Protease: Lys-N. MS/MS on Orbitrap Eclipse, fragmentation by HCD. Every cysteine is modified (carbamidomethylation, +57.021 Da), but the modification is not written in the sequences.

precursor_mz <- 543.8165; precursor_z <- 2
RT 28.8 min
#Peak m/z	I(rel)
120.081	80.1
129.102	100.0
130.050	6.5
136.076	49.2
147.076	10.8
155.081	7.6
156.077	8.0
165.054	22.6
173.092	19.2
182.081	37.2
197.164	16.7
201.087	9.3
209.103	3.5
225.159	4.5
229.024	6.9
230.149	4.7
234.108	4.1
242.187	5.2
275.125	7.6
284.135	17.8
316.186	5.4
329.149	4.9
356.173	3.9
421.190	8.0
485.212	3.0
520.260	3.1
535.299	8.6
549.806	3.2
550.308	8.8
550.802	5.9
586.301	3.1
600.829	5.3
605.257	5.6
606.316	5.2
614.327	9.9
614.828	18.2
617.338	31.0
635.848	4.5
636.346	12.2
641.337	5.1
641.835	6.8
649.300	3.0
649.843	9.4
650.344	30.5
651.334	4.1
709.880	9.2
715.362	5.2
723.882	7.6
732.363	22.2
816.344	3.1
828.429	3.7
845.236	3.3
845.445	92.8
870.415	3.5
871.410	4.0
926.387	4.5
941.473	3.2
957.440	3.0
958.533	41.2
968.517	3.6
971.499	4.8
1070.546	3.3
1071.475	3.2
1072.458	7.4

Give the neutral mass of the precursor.
Take the m/z, subtract 1.00728, multiply what remains by 2, and you get 1085.618 Da.

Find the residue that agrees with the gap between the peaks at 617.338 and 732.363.
Measured gap 115.025 versus residue mass 115.027: a match to aspartate (D).

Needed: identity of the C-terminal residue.
Q (glutamine).

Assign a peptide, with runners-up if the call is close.
KILDNRISQ
Certainty: 99%
Alternative assignments: none in contention

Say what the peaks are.
845.445 (y(7)) | 958.533 (y(8)) | 617.338 (y(5)) | 732.363 (y(6)) | 147.076 (y(1)) | 535.299 (precursor-NH3^2) | 130.050 (y(1)-NH3) | 242.187 (b(2)) | 225.159 (b(2)-NH3) | 234.108 (y(2)) | 828.429 (y(7)-NH3)

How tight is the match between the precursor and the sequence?
We calculate m/z 543.8169, so the error is -0.8 ppm.